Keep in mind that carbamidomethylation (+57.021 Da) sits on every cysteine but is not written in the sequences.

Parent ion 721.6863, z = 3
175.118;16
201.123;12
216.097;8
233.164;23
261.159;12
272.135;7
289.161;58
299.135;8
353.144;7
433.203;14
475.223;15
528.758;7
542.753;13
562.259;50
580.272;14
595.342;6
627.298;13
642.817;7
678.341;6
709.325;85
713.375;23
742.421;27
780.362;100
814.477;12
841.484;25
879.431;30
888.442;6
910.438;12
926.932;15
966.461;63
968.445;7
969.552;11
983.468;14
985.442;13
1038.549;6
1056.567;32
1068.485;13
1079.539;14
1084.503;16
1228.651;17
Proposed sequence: LFDNHDKDVLSVAFSADNR [firm]
Modifications: none | Chemical formula: C94H143N27O32 | Calculated monoisotopic mass: 2162.0392 Da | Precursor mass error: -1.0 ppm | Backbone bonds with an ion: 11 of 18 | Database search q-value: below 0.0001 | Observed mass: 2162.037 Da
Fragment ions:
175.118;16 (y(1))
201.123;12 (int LS)
216.097;8 (?)
233.164;23 (a(2))
261.159;12 (b(2))
272.135;7 (y(2)-NH3)
289.161;58 (y(2))
299.135;8 (?)
353.144;7 (?)
433.203;14 (?)
475.223;15 (y(4))
528.758;7 (?)
542.753;13 (b(9)++)
562.259;50 (y(5))
580.272;14 (?)
595.342;6 (?)
627.298;13 (?)
642.817;7 (b(11)++)
678.341;6 (?)
709.325;85 (y(6))
713.375;23 (?)
742.421;27 (?)
780.362;100 (y(7))
814.477;12 (?)
841.484;25 (?)
879.431;30 (y(8))
888.442;6 (?)
910.438;12 (?)
926.932;15 (?)
966.461;63 (y(9))
968.445;7 (?)
969.552;11 (?)
983.468;14 (?)
985.442;13 (b(8))
1038.549;6 (?)
1056.567;32 (?)
1068.485;13 (?)
1079.539;14 (y(10))
1084.503;16 (b(9))
1228.651;17 (?)

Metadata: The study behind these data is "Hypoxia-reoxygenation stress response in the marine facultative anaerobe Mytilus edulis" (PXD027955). The sample is from Mytilus edulis. Sample conditions: material: digestive gland mitochondria; extract: phosphoprotein enrichment; treatment: hypoxia-reoxygenation (10 min anoxia, 15 min reoxygenation). Protease: trypsin. Data were collected on Q Exactive.